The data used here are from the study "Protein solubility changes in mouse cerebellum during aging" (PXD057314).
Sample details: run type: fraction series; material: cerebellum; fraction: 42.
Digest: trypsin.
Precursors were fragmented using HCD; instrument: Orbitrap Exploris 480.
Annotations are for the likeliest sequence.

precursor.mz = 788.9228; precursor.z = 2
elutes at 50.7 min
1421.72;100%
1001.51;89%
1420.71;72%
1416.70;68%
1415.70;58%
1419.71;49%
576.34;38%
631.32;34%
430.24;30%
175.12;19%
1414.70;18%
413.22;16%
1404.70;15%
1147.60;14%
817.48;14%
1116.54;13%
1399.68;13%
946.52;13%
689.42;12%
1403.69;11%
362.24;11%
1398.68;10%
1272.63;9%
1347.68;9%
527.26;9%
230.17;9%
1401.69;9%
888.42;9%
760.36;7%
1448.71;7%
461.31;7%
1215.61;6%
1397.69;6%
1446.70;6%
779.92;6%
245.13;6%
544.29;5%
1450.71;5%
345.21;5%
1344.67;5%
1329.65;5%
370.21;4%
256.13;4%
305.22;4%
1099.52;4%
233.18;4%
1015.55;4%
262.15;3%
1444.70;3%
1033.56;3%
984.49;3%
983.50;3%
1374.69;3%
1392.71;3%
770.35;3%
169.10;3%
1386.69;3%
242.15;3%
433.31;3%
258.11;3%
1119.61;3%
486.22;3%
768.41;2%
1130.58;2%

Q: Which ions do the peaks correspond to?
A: 175.12: y1; 262.15: y2; 430.24: y4; 544.29: y5; 631.32: y6; 760.36: y7; 888.42: y8; 1001.51: y9; 1116.54: y10; 1215.61: y11; 362.24: b1; 461.31: b2; 576.34: b3; 689.42: b4; 817.48: b5; 946.52: b6; 1033.56: b7; 1147.60: b8; 245.13: y2-NH3; 413.22: y4-NH3; 527.26: y5-NH3; 983.50: y9-H2O; 984.49: y9-NH3; 1015.55: b7-H2O; 1130.58: b8-NH3; 433.31: a2; 1119.61: a8; 779.92: prec-H2O++; 169.10: int. PA; 242.15: int. LQ; 256.13: int. PAS; 258.11: int. QE; 486.22: int. DLQE; 305.22: whole tag

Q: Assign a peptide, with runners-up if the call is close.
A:
1. (+304.21)-GVDLQESNPASR	secure